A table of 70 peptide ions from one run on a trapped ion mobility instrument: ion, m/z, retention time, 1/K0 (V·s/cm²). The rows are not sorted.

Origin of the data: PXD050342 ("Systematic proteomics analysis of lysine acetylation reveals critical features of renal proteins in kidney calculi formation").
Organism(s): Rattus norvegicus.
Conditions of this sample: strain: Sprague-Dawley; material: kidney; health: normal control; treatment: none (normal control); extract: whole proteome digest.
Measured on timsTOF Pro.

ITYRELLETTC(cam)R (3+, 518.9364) RT 46.3 min; 1/K0 = 0.813
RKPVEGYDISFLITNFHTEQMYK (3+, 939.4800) RT 71.4 min; 1/K0 = 1.092
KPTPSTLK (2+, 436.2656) RT 7.5 min; 1/K0 = 0.833
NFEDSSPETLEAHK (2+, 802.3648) RT 23.2 min; 1/K0 = 1.080
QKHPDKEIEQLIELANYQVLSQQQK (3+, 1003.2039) RT 74.4 min; 1/K0 = 1.048
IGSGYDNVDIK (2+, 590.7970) RT 27.4 min; 1/K0 = 0.926
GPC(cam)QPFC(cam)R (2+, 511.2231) RT 16.3 min; 1/K0 = 0.852
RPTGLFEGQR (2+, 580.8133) RT 17.1 min; 1/K0 = 0.924
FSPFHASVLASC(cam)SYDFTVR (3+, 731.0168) RT 68.8 min; 1/K0 = 0.922
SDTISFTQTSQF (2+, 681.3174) RT 60.2 min; 1/K0 = 0.975
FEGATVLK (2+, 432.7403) RT 26.8 min; 1/K0 = 0.809
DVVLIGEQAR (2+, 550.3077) RT 38.1 min; 1/K0 = 0.908
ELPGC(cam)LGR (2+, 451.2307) RT 25.1 min; 1/K0 = 0.820
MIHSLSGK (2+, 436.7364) RT 9.8 min; 1/K0 = 0.814
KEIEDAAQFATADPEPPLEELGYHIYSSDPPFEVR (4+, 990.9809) RT 78.9 min; 1/K0 = 0.992
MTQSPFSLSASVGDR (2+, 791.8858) RT 47.0 min; 1/K0 = 1.057
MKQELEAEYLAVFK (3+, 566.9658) RT 64.0 min; 1/K0 = 0.875
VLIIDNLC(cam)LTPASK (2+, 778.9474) RT 73.2 min; 1/K0 = 1.082
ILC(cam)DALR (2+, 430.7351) RT 27.4 min; 1/K0 = 0.808
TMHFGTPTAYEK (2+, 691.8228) RT 26.7 min; 1/K0 = 1.002
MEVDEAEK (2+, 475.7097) RT 9.9 min; 1/K0 = 0.833
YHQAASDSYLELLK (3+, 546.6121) RT 52.3 min; 1/K0 = 0.875
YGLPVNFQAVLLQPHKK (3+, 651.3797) RT 69.2 min; 1/K0 = 0.967
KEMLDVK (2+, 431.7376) RT 12.2 min; 1/K0 = 0.804
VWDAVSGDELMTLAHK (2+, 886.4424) RT 64.0 min; 1/K0 = 1.209
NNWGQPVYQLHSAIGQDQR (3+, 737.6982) RT 47.2 min; 1/K0 = 0.919
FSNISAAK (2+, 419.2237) RT 12.5 min; 1/K0 = 0.786
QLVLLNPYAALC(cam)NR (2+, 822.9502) RT 77.7 min; 1/K0 = 1.107
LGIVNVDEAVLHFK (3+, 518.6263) RT 72.2 min; 1/K0 = 0.840
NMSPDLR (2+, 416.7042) RT 15.8 min; 1/K0 = 0.804
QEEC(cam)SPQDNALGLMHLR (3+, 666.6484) RT 53.2 min; 1/K0 = 0.951
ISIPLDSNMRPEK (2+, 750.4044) RT 41.7 min; 1/K0 = 1.061
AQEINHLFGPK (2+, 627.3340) RT 30.7 min; 1/K0 = 0.975
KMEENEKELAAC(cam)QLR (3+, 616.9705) RT 18.1 min; 1/K0 = 0.882
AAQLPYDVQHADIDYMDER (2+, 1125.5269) RT 53.3 min; 1/K0 = 1.261
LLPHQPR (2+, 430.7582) RT 9.7 min; 1/K0 = 0.860
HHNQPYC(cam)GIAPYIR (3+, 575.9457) RT 31.7 min; 1/K0 = 0.886
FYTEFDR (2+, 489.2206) RT 32.6 min; 1/K0 = 0.842
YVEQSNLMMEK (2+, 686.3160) RT 30.3 min; 1/K0 = 1.003
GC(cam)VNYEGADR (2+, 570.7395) RT 10.2 min; 1/K0 = 0.880
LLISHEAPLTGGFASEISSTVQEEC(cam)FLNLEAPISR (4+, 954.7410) RT 80.2 min; 1/K0 = 1.181
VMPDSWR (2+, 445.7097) RT 26.6 min; 1/K0 = 0.769
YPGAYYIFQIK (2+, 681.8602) RT 72.5 min; 1/K0 = 0.997
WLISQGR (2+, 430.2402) RT 34.1 min; 1/K0 = 0.809
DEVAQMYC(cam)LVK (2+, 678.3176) RT 55.9 min; 1/K0 = 0.978
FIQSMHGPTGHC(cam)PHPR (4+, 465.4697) RT 10.2 min; 1/K0 = 0.787
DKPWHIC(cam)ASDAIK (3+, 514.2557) RT 34.1 min; 1/K0 = 0.877
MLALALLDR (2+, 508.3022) RT 73.7 min; 1/K0 = 0.876
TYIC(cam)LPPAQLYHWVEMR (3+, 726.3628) RT 79.0 min; 1/K0 = 0.905
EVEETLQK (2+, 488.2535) RT 13.4 min; 1/K0 = 0.845
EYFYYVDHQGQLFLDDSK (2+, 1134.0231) RT 65.8 min; 1/K0 = 1.280
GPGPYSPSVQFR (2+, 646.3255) RT 38.1 min; 1/K0 = 0.947
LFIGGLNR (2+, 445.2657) RT 42.8 min; 1/K0 = 0.816
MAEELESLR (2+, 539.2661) RT 33.9 min; 1/K0 = 0.878
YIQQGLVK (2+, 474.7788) RT 21.2 min; 1/K0 = 0.857
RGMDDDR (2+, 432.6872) RT 6.0 min; 1/K0 = 0.787
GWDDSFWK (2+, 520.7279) RT 59.2 min; 1/K0 = 0.857
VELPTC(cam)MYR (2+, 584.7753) RT 43.8 min; 1/K0 = 0.910
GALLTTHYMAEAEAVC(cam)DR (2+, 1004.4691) RT 49.5 min; 1/K0 = 1.224
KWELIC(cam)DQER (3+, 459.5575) RT 33.6 min; 1/K0 = 0.768
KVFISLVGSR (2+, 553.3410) RT 40.3 min; 1/K0 = 0.917
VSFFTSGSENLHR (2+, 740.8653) RT 36.9 min; 1/K0 = 1.080
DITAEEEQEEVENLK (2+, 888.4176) RT 43.4 min; 1/K0 = 1.116
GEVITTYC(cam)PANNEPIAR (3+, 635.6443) RT 40.9 min; 1/K0 = 0.833
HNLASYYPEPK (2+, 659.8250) RT 23.6 min; 1/K0 = 0.995
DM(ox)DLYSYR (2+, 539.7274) RT 26.7 min; 1/K0 = 0.903
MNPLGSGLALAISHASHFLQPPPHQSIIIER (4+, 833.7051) RT 79.4 min; 1/K0 = 1.088
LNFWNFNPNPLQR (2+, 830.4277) RT 79.2 min; 1/K0 = 1.096
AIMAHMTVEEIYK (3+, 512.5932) RT 45.9 min; 1/K0 = 0.823
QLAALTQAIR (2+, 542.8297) RT 44.1 min; 1/K0 = 0.898